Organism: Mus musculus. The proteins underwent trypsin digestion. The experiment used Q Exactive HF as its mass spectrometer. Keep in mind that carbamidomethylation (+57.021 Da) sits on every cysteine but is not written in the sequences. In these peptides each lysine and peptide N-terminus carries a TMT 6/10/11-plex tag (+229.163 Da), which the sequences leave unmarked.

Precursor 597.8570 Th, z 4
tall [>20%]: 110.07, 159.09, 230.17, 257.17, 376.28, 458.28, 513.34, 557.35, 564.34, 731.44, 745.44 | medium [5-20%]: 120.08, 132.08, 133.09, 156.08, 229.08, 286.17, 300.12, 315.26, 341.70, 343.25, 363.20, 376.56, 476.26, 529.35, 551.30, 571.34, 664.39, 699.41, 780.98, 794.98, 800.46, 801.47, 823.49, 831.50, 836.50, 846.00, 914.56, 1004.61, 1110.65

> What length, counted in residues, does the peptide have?
Number of residues: 17.

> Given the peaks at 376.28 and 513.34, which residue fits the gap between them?
The gap comes to 137.06. The residue that fits is histidine (H), residue mass 137.06.

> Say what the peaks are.
imm H: 110.07
imm F: 120.08
imm W: 159.09
cleaved tag: 230.17
y2²⁺: 257.17
a1: 315.26
y3-NH3²⁺: 341.70
b1: 343.25
internal PPPA: 363.20
y1: 376.28
b2: 458.28
y2: 513.34
a3: 529.35
b3: 557.35
b8²⁺: 564.34
internal PFIGR: 571.34
y3: 699.41
b12²⁺: 745.44
b13²⁺: 794.98
y4: 800.46
b5: 801.47
b14-H2O²⁺: 836.50
b6: 914.56
b8-NH3: 1110.65

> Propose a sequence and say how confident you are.
IDVPFIGRPPPAVTWHK
Confidence: 99%

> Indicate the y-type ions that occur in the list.
y1, y2, y3 and y4.

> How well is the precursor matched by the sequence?
The m/z calculates to 597.8544, so the error is +4.4 ppm.

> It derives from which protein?
Titin (Ttn, A2ASS6), residues 23956 to 23972.

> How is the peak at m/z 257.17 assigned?
It is y2²⁺ at m/z 257.17: the last 2 residues (HK), charge 2+.